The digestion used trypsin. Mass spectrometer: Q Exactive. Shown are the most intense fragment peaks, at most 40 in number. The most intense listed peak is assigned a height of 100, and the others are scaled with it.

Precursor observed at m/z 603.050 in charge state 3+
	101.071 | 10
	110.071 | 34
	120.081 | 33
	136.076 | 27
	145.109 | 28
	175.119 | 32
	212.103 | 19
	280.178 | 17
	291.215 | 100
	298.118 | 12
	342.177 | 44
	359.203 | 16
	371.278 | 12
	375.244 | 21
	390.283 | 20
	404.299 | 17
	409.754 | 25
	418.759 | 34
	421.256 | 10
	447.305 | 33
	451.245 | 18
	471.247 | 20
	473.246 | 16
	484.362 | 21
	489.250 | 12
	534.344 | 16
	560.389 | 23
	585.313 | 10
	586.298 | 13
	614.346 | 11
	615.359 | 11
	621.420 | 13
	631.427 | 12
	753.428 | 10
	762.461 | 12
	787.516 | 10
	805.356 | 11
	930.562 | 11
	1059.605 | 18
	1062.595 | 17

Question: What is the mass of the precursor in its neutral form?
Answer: By the relation M = (m/z − 1.00728) × 3, M is 1806.128 Da.

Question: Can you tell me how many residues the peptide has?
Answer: Residues: 15.

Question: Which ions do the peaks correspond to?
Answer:
y_1	291.215
y_2	390.283
y_3	447.305
y_4	560.389
y_7	787.516
b_2	371.278
b_3	484.362
b_4	621.420
b_5++	375.244
b_6++	418.759
b_6-H2O++	409.754
imm(Q)	101.071
imm(H)	110.071
cleaved tag	145.109

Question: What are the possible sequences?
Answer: [+144.1021]-LLIHQSLAGGIIGVK[+144.1021] (prob. 0.99)

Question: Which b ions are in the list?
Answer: b2, b3, b4, b5 and b6.

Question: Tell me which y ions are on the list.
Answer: y1, y2, y3, y4 and y7.